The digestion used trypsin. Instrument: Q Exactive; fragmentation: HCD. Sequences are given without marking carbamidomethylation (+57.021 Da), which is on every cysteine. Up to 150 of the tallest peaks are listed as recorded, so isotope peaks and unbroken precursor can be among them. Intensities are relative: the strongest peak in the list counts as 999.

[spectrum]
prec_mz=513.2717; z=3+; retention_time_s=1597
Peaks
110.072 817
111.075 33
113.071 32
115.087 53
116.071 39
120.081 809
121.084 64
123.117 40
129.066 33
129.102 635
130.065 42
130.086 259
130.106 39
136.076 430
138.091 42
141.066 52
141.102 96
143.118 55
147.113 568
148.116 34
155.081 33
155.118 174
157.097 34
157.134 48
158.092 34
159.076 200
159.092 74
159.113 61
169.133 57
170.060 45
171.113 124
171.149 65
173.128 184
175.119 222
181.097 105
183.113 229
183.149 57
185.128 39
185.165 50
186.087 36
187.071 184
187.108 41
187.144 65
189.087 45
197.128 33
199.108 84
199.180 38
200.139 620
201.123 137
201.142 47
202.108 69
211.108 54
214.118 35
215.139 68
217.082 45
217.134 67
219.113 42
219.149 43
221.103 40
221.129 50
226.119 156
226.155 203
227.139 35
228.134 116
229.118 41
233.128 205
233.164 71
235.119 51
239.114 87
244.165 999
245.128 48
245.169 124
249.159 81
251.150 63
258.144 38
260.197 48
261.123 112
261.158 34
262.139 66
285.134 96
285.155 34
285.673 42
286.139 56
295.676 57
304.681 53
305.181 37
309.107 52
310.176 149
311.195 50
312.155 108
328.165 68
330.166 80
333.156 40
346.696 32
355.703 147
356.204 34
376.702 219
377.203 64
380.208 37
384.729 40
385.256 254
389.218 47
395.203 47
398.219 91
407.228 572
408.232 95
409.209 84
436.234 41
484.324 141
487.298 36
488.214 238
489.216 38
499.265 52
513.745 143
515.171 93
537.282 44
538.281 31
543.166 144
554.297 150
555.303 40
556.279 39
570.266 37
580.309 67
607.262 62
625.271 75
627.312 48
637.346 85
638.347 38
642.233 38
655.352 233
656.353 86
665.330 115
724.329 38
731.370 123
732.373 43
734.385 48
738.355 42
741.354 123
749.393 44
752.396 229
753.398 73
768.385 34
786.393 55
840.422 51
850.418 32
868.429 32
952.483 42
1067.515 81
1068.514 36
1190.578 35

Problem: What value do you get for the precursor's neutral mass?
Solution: Mass (neutral) 1536.793 Da, computed as (m/z − 1.00728) × 3.

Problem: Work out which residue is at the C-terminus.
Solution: K (lysine).

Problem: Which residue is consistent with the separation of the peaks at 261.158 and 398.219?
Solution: The match is histidine (H): gap 137.061, residue mass 137.059.

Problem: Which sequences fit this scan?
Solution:
* LFHTVGMPTFPYK - 90%

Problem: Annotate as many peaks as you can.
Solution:
110.072  imm H
120.081  imm F
129.102  y1-H2O
407.228  y3
147.113  y1
136.076  imm Y
130.086  y1-NH3
655.352  b6
752.396  y6
376.702  y6²⁺
554.297  y4
310.176  y2
408.232  y3 isotope
398.219  b3
656.353  b6 isotope
637.346  b6-H2O
753.398  y6 isotope
233.164  a2
121.084  imm F isotope
377.203  y6²⁺ isotope
786.393  b7
499.265  b4
734.385  y6-H2O
389.218  y3-H2O
395.203  internal HTVG
555.303  y4 isotope
130.106  y1-H2O isotope
638.347  b6-H2O isotope
258.144  internal TVG
380.208  b3-H2O
261.158  b2
768.385  b7-H2O
148.116  y1 isotope
111.075  imm H isotope

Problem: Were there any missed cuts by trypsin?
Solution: No missed cleavages.

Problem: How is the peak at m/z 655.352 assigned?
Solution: m/z 655.352, ion b6, the first 6 residues (LFHTVG), charge 1+.

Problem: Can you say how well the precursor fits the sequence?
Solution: From the calculated m/z, 513.2672, an error of +8.7 ppm follows.